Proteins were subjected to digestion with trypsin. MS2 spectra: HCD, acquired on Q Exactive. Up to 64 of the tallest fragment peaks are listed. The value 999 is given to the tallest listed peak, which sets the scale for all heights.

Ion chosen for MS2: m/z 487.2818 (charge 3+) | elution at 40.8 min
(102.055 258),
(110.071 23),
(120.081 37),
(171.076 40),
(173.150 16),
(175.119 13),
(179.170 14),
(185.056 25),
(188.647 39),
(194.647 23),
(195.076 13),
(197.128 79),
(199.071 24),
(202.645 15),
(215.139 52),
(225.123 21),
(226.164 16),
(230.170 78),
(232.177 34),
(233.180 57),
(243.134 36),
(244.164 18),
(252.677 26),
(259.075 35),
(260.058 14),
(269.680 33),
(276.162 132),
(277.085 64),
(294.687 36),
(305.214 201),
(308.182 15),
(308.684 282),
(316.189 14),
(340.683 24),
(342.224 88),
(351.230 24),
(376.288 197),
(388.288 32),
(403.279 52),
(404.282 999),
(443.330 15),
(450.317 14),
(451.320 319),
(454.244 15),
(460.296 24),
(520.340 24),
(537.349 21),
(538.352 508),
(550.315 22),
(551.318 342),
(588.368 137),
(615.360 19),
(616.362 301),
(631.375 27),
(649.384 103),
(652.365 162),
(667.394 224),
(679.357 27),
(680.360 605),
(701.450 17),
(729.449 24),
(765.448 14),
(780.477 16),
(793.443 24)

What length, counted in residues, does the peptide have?
The peptide has 7 residues.

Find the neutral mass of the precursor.
Multiplying (m/z − 1.00728) by 3 gives a neutral mass of 1458.824 Da.

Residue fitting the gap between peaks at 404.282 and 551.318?
The gap comes to 147.036. The residue that fits is methionine (M) with oxidation, residue mass 147.035.

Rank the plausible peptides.
#1 [TMTpro]-VM[Oxidation]ELESK[TMTpro]	99%

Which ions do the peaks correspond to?
102.055 (E immonium) | 215.139 (EL-CO internal) | 225.123 (EL-H2O internal) | 226.164 (y1++) | 243.134 (EL internal) | 259.075 (M[Oxidation]E-H2O internal) | 269.680 (y2++) | 277.085 (M[Oxidation]E internal) | 305.214 (cleaved tag) | 376.288 (a1+) | 404.282 (b1+) | 451.320 (y1+) | 520.340 (y2-H2O+) | 538.352 (y2+) | 551.318 (b2+) | 616.362 (b3-CH4SO+) | 649.384 (y3-H2O+) | 652.365 (a3+) | 667.394 (y3+) | 680.360 (b3+) | 729.449 (b4-CH4SO+) | 765.448 (a4+) | 780.477 (y4+) | 793.443 (b4+)

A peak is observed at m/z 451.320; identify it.
m/z 451.320 is identified as y1+, representing the last residue (K), charge 1+.

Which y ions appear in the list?
y1, y2, y3 and y4.

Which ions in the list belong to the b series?
b1, b2, b3 and b4.